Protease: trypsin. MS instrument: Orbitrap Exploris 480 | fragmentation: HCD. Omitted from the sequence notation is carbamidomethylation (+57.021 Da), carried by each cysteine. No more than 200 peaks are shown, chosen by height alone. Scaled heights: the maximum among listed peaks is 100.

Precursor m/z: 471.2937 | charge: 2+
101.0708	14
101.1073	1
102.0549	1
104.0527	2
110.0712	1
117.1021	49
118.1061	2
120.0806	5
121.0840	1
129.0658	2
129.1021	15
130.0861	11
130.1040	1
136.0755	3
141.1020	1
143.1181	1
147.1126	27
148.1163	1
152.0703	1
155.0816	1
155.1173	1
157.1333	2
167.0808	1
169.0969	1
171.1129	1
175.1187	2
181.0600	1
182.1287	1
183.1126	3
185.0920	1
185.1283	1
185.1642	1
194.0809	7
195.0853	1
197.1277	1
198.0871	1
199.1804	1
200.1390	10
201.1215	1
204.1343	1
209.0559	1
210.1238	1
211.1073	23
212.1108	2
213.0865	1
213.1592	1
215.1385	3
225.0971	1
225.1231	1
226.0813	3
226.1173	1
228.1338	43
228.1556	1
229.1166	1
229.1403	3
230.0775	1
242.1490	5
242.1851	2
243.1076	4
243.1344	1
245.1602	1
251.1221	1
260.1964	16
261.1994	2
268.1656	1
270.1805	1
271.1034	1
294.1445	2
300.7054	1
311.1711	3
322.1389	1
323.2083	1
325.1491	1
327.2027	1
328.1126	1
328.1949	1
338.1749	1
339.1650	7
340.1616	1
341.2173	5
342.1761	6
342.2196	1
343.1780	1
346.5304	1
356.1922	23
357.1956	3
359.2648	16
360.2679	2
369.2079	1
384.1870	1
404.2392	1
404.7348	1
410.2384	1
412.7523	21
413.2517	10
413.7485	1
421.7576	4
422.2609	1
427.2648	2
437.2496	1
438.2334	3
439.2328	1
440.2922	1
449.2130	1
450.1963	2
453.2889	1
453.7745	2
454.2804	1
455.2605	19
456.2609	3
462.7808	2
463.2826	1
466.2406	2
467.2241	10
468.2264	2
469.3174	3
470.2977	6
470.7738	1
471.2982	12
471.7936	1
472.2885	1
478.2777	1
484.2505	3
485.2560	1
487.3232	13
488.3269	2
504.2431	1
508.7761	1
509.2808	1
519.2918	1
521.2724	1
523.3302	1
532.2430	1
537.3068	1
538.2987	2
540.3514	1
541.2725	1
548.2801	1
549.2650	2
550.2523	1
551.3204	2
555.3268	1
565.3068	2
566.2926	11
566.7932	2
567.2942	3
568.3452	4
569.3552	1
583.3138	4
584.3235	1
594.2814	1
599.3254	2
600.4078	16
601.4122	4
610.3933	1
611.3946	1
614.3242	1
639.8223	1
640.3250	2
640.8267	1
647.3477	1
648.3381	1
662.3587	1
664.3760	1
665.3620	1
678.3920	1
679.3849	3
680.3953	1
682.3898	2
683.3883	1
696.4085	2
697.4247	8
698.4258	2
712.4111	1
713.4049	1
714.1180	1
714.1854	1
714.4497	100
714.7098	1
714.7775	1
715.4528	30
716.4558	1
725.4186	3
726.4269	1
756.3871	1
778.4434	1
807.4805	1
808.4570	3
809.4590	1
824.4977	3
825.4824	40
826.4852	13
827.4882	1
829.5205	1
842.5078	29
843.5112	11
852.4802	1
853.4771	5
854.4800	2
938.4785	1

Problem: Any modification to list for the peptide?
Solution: No, none to report.

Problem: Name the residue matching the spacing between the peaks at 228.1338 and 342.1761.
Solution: The observed gap, 114.0423, agrees with the residue mass of asparagine (N), 114.0429.

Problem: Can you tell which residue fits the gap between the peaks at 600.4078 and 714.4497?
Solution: The spacing of 114.0419 matches asparagine (N), whose residue mass is 114.0429.

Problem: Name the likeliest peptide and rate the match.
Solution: VQNLQVLK [95%]

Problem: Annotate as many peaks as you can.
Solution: 101.0708 (immonium Q), 101.1073 (immonium K), 129.1021 (y1-H2O), 130.0861 (y1-NH3), 130.1040 (y1-H2O 13C), 147.1126 (y1), 148.1163 (y1 13C), 185.1642 (int(VL-CO)), 200.1390 (a2), 210.1238 (b2-H2O), 211.1073 (b2-NH3), 212.1108 (b2-NH3 13C), 213.1592 (int(VL)), 228.1338 (b2), 242.1490 (int(LQ)), 242.1851 (y2-H2O), 243.1076 (int(QN)), 260.1964 (y2), 261.1994 (y2 13C), 300.7054 (y5^2+), 325.1491 (b3-NH3), 341.2173 (int(LQV)), 342.1761 (b3), 342.2196 (int(LQV) 13C), 343.1780 (b3 13C), 356.1922 (int(QNL)), 357.1956 (int(QNL) 13C), 359.2648 (y3), 360.2679 (y3 13C), 421.7576 (y7^2+), 422.2609 (y7^2+ 13C), 427.2648 (a4), 437.2496 (b4-H2O), 438.2334 (b4-NH3), 439.2328 (b4-NH3 13C), 455.2605 (b4), 456.2609 (b4 13C), 462.7808 (prec-NH3^2+), 463.2826 (prec-NH3^2+ 13C), 484.2505 (int(QNLQ)), 485.2560 (int(QNLQ) 13C), 487.3232 (y4), 488.3269 (y4 13C), 555.3268 (a5), 565.3068 (b5-H2O), 566.2926 (b5-NH3), 567.2942 (b5-NH3 13C), 583.3138 (b5), 600.4078 (y5), 601.4122 (y5 13C), 664.3760 (b6-H2O), 665.3620 (b6-NH3), 682.3898 (b6), 683.3883 (b6 13C), 697.4247 (y6-NH3), 698.4258 (y6-NH3 13C), 714.4497 (y6), 715.4528 (y6 13C), 716.4558 (y6 13C2), 778.4434 (b7-NH3), 825.4824 (y7-NH3), 826.4852 (y7-NH3 13C), 827.4882 (y7-NH3 13C2), 842.5078 (y7), 843.5112 (y7 13C)

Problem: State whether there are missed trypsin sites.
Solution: None were missed.